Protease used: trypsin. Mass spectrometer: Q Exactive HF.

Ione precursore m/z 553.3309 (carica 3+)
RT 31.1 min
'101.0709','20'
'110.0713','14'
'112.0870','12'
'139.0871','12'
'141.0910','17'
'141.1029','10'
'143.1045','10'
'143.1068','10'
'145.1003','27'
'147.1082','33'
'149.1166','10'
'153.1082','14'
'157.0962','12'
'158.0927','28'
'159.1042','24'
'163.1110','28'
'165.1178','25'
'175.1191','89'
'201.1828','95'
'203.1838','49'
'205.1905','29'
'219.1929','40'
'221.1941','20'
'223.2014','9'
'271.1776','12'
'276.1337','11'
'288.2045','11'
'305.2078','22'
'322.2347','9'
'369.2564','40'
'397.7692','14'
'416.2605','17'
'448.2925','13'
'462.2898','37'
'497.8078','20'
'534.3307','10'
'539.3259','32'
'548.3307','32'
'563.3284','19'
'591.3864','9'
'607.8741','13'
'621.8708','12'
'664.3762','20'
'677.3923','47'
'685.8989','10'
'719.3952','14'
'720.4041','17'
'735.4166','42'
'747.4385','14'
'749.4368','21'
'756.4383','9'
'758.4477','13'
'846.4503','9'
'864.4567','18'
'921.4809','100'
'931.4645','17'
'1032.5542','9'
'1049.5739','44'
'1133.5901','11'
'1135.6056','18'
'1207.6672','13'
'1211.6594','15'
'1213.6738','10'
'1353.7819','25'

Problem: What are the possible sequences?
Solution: [iTRAQ8plex]-K[iTRAQ8plex]GEATFQLR (prob. 99%)

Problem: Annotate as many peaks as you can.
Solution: y8 921.4809; y1 175.1191; b7-NH3(2+) 677.3923; y6 735.4166; b1(2+) 369.2564; b3(2+) 462.2898; b5(2+) 548.3307; b5-H2O(2+) 539.3259; y1-NH3 158.0927; b7-NH3 1353.7819; y5 664.3762; immonium Q 101.0709; b4(2+) 497.8078; y4 563.3284; y7 864.4567; y3 416.2605; b2(2+) 397.7692; y2-NH3 271.1776; immonium R-NH3 112.0870; b6(2+) 621.8708; FQ internal 276.1337; y2 288.2045; b7(2+) 685.8989; y7-H2O 846.4503

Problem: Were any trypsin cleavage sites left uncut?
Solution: The number of missed sites is 1: after K1.

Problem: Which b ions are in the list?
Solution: b1, b2, b3, b4, b5, b6 and b7.